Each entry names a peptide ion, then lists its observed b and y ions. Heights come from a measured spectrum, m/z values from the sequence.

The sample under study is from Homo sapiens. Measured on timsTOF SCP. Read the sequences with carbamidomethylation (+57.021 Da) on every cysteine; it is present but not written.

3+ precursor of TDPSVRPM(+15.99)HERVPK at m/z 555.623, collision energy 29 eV
mz[499.335] = 39 = y4,
mz[583.317] = 47 = y9^2,
mz[632.851] = 35 = y10^2,
mz[676.367] = 58 = y11^2,
mz[724.893] = 100 = y12^2,
mz[765.437] = 49 = y6,
mz[782.407] = 69 = y13^2

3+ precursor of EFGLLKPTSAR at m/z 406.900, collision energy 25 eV
mz[266.148] = 75 = y5^2,
mz[333.188] = 98 = y3,
mz[434.236] = 85 = y4,
mz[531.289] = 100 = y5,
mz[545.324] = 77 = y10^2,
mz[659.383] = 44 = y6,
mz[885.552] = 73 = y8

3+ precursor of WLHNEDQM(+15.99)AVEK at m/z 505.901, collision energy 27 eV
mz[300.171] = 43 = b2,
mz[375.224] = 81 = y3,
mz[446.261] = 82 = y4,
mz[462.204] = 52 = b7^2,
mz[593.296] = 60 = y5,
mz[608.767] = 96 = y10^2,
mz[665.309] = 100 = y11^2,
mz[680.315] = 52 = b5,
mz[685.296] = 64 = b11^2,
mz[721.355] = 75 = y6,
mz[795.342] = 82 = b6

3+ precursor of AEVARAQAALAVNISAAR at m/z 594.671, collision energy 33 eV
mz[317.193] = 47 = y3,
mz[363.698] = 33 = b7^2,
mz[399.217] = 62 = b8^2,
mz[404.225] = 67 = y4,
mz[457.775] = 45 = y9^2,
mz[491.277] = 60 = b10^2,
mz[517.309] = 19 = y5,
mz[526.796] = 68 = b11^2,
mz[527.294] = 67 = b5,
mz[576.330] = 41 = b12^2,
mz[598.331] = 24 = b6,
mz[631.352] = 100 = y6,
mz[633.352] = 38 = b13^2,
mz[726.389] = 19 = b7,
mz[730.421] = 42 = y7,
mz[733.410] = 56 = b15^2,
mz[791.463] = 38 = y16^2,
mz[797.426] = 10 = b8,
mz[801.458] = 42 = y8,
mz[855.984] = 38 = y17^2,
mz[868.464] = 27 = b9,
mz[914.542] = 43 = y9,
mz[981.548] = 22 = b10,
mz[985.579] = 37 = y10,
mz[1052.585] = 47 = b11

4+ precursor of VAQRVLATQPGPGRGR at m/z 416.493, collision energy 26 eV
mz[299.171] = 74 = b3,
mz[300.172] = 61 = y6^2,
mz[348.699] = 86 = y7^2,
mz[388.242] = 45 = y3,
mz[412.728] = 73 = y8^2,
mz[445.263] = 68 = y4,
mz[455.272] = 32 = b4,
mz[463.252] = 98 = y9^2,
mz[498.770] = 97 = y10^2,
mz[542.316] = 59 = y5,
mz[554.341] = 47 = b5,
mz[555.312] = 62 = y11^2,
mz[599.337] = 36 = y6,
mz[604.847] = 73 = y12^2,
mz[667.425] = 7 = b6,
mz[696.390] = 100 = y7,
mz[738.462] = 42 = b7,
mz[839.510] = 16 = b8,
mz[925.496] = 44 = y9

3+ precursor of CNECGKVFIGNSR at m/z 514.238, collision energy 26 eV
mz[273.653] = 100 = y5^2,
mz[347.188] = 78 = y6^2,
mz[375.139] = 64 = b6^2,
mz[396.722] = 64 = y7^2,
mz[489.280] = 45 = y9^2,
mz[546.299] = 90 = y5,
mz[693.368] = 29 = y6,
mz[749.271] = 97 = b6,
mz[792.436] = 33 = y7,
mz[848.339] = 44 = b7

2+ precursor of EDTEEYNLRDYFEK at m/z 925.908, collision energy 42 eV
mz[276.155] = 100 = y2,
mz[346.124] = 56 = b3,
mz[423.224] = 39 = y3,
mz[475.167] = 41 = b4,
mz[586.287] = 43 = y4,
mz[604.210] = 51 = b5,
mz[701.314] = 59 = y5,
mz[767.273] = 24 = b6,
mz[970.499] = 51 = y7,
mz[1084.542] = 38 = y8,
mz[1150.501] = 46 = b9,
mz[1247.605] = 32 = y9,
mz[1265.528] = 46 = b10

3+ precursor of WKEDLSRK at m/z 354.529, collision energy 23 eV
mz[252.169] = 55 = y4^2,
mz[303.214] = 51 = y2,
mz[374.203] = 88 = y6^2,
mz[390.246] = 52 = y3,
mz[438.251] = 87 = y7^2,
mz[503.330] = 34 = y4,
mz[559.251] = 100 = b4,
mz[618.357] = 41 = y5,
mz[747.400] = 50 = y6

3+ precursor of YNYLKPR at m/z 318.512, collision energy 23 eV
mz[272.172] = 53 = y2,
mz[278.114] = 64 = b2,
mz[338.711] = 100 = y5^2,
mz[400.267] = 42 = y3,
mz[513.351] = 75 = y4,
mz[676.414] = 50 = y5

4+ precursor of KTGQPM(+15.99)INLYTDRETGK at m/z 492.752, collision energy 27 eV
mz[330.163] = 33 = b6^2,
mz[353.180] = 20 = y6^2,
mz[403.704] = 33 = y7^2,
mz[415.230] = 100 = b4,
mz[434.225] = 33 = y4,
mz[485.235] = 63 = y8^2,
mz[500.268] = 26 = b9^2,
mz[512.283] = 17 = b5,
mz[541.777] = 45 = y9^2,
mz[590.326] = 13 = y5,
mz[598.799] = 43 = y10^2,
mz[655.341] = 22 = y11^2,
mz[659.318] = 13 = b6,
mz[705.353] = 19 = y6,
mz[728.859] = 24 = y12^2,
mz[772.402] = 33 = b7,
mz[806.400] = 16 = y7,
mz[886.445] = 29 = b8,
mz[969.464] = 25 = y8,
mz[1082.548] = 12 = y9

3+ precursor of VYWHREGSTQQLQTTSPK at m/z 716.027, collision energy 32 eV
mz[432.245] = 68 = y4,
mz[533.293] = 100 = y5,
mz[661.352] = 88 = y6,
mz[774.436] = 71 = y7,
mz[780.902] = 10 = y14^2,
mz[849.432] = 93 = y15^2,
mz[942.472] = 23 = y16^2,
mz[951.958] = 75 = b16^2

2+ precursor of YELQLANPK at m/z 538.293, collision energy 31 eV
mz[293.113] = 39 = b2,
mz[542.330] = 100 = y5,
mz[670.388] = 59 = y6,
mz[783.472] = 45 = y7,
mz[912.515] = 73 = y8

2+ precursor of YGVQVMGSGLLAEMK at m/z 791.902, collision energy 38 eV
mz[320.160] = 84 = b3,
mz[407.196] = 71 = y3,
mz[448.219] = 100 = b4,
mz[478.233] = 96 = y4,
mz[591.317] = 64 = y5,
mz[678.328] = 58 = b6,
mz[761.423] = 60 = y7,
mz[905.476] = 89 = y9,
mz[1036.517] = 78 = y10,
mz[1105.571] = 12 = b11,
mz[1135.585] = 29 = y11

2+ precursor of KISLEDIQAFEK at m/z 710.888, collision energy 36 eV
mz[276.155] = 74 = y2,
mz[329.218] = 62 = b3,
mz[423.224] = 51 = y3,
mz[442.302] = 44 = b4,
mz[494.261] = 86 = y4,
mz[571.345] = 48 = b5,
mz[622.320] = 72 = y5,
mz[686.372] = 58 = b6,
mz[735.404] = 44 = y6,
mz[799.456] = 42 = b7,
mz[850.430] = 100 = y7,
mz[927.515] = 13 = b8,
mz[979.473] = 23 = y8,
mz[998.552] = 33 = b9,
mz[1092.557] = 49 = y9,
mz[1145.620] = 25 = b10,
mz[1179.589] = 37 = y10